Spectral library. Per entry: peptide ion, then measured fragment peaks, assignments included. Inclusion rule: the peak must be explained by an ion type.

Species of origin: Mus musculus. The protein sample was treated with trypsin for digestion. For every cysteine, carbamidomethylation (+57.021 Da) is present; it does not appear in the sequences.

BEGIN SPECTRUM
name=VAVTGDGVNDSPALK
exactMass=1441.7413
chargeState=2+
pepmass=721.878
Peak | MZ | rel_int | annotation
----- | ----- | ----- | -----
1 | 129.102 | 163 | y1-H2O+
2 | 130.086 | 60 | y1-NH3+
3 | 143.118 | 340 | a2+
4 | 147.113 | 137 | y1+
5 | 159.077 | 71 | internal TG
6 | 169.096 | 37 | internal PA
7 | 171.113 | 999 | b2+
8 | 173.128 | 157 | internal VT-CO
9 | 183.112 | 50 | internal VT-H2O
10 | 201.123 | 231 | internal VT
11 | 240.133 | 39 | internal VTG-H2O
12 | 256.128 | 37 | internal SPA
13 | 258.145 | 39 | internal VTG
14 | 260.196 | 75 | y2+
15 | 270.181 | 233 | b3+
16 | 272.160 | 91 | internal AVT
17 | 274.102 | 71 | internal TGD
18 | 282.180 | 50 | internal PAL
19 | 329.181 | 53 | internal AVTG
20 | 331.124 | 38 | internal TGDG
21 | 353.217 | 42 | b4-H2O+
22 | 371.231 | 98 | b4+
23 | 373.172 | 63 | internal VTGD
24 | 428.287 | 392 | y4+
25 | 515.319 | 288 | y5+
26 | 578.282 | 51 | y12-H2O++
27 | 587.290 | 87 | y12++
28 | 627.815 | 46 | y13-H2O++
29 | 630.349 | 126 | y6+
30 | 663.333 | 37 | y14-H2O++
31 | 744.388 | 506 | y7+
32 | 843.458 | 85 | y8+
33 | 900.478 | 414 | y9+
34 | 1015.501 | 232 | y10+
35 | 1054.509 | 45 | y11-H2O+
36 | 1072.525 | 633 | y11+
37 | 1155.558 | 90 | y12-H2O+
38 | 1173.573 | 767 | y12+
39 | 1183.564 | 40 | b13+
40 | 1272.637 | 141 | y13+
41 | 1343.681 | 43 | y14+
END SPECTRUM
Probability correct: 0.99

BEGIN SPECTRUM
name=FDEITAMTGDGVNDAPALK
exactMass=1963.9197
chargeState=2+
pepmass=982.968
Peak | MZ | rel_int | annotation
----- | ----- | ----- | -----
1 | 102.055 | 56 | imm(E)
2 | 104.053 | 39 | imm(M)
3 | 120.081 | 281 | imm(F)
4 | 129.102 | 106 | y1-H2O+
5 | 130.085 | 75 | y1-NH3+
6 | 147.112 | 118 | y1+
7 | 169.097 | 112 | internal AP
8 | 197.128 | 99 | internal IT-H2O
9 | 215.139 | 120 | internal IT
10 | 235.107 | 152 | a2+
11 | 243.134 | 67 | internal EI
12 | 245.077 | 209 | internal DE
13 | 260.196 | 115 | y2+
14 | 263.103 | 659 | b2+
15 | 282.180 | 119 | internal PAL
16 | 358.159 | 123 | internal DEI
17 | 364.149 | 134 | a3+
18 | 392.145 | 939 | b3+
19 | 428.287 | 999 | y4+
20 | 477.233 | 87 | a4+
21 | 499.323 | 489 | y5+
22 | 505.231 | 101 | b4+
23 | 588.265 | 91 | b5-H2O+
24 | 606.276 | 91 | b5+
25 | 614.348 | 83 | y6+
26 | 677.310 | 112 | b6+
27 | 728.396 | 251 | y7+
28 | 884.483 | 352 | y9+
29 | 999.510 | 136 | y10+
30 | 1039.496 | 47 | y11-NH3+
31 | 1056.531 | 568 | y11+
32 | 1140.550 | 45 | y12-NH3+
33 | 1157.577 | 612 | y12+
34 | 1270.611 | 79 | y13-H2O+
35 | 1288.625 | 528 | y13+
36 | 1359.652 | 369 | y14+
37 | 1460.709 | 455 | y15+
END SPECTRUM
Probability correct: 0.99